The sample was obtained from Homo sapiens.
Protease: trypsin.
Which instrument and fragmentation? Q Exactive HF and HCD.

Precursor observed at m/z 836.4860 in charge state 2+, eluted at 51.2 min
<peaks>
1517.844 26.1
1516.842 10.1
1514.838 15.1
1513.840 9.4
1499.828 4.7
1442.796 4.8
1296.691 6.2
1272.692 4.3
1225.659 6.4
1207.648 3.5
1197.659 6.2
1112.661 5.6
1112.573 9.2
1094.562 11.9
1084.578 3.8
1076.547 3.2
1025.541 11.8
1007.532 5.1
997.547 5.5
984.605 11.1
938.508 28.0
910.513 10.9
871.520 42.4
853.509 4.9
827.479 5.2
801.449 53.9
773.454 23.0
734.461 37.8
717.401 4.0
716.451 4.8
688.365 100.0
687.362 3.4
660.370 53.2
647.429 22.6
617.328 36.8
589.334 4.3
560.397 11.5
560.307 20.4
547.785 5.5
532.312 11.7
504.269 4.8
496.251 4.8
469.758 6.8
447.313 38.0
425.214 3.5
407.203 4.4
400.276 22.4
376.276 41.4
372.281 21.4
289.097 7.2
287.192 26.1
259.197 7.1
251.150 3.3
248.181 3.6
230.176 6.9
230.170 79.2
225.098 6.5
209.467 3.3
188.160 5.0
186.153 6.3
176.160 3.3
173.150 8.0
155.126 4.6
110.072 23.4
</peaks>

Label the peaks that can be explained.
{"688.365": "b5", "230.170": "intact tag", "801.449": "b6", "660.370": "a5", "871.520": "y6", "376.276": "y1", "447.313": "y2", "734.461": "y5", "617.328": "b4", "938.508": "b7", "287.192": "b1", "110.072": "immonium H", "773.454": "a6", "647.429": "y4", "400.276": "b2", "372.281": "a2", "560.307": "b3", "1094.562": "b9-H2O", "1025.541": "b8", "532.312": "a3", "560.397": "y3", "984.605": "y7", "910.513": "a7", "1112.573": "b9", "289.097": "C(cam)GA internal", "259.197": "a1", "469.758": "b7++", "225.098": "HS internal", "1225.659": "b10", "1296.691": "b11", "1197.659": "a10", "1112.661": "y9", "547.785": "b9-H2O++", "997.547": "a8", "827.479": "prec-H2O++", "1007.532": "b8-H2O", "853.509": "y6-H2O", "716.451": "y5-H2O", "504.269": "b8-H2O++", "1272.692": "y10", "589.334": "a4", "1084.578": "a9", "425.214": "IHSS internal", "1207.648": "b10-H2O", "251.150": "IH internal"}

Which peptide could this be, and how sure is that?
{"(tmt)-GLC(cam)GAIHSSIAK(tmt)": 0.99}

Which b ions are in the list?
b1, b2, b3, b4, b5, b6, b7, b8, b9, b10 and b11.

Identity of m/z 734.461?
m/z: 734.461 | Ion: y5 | Description: the last 5 residues (SSIAK), charge 1+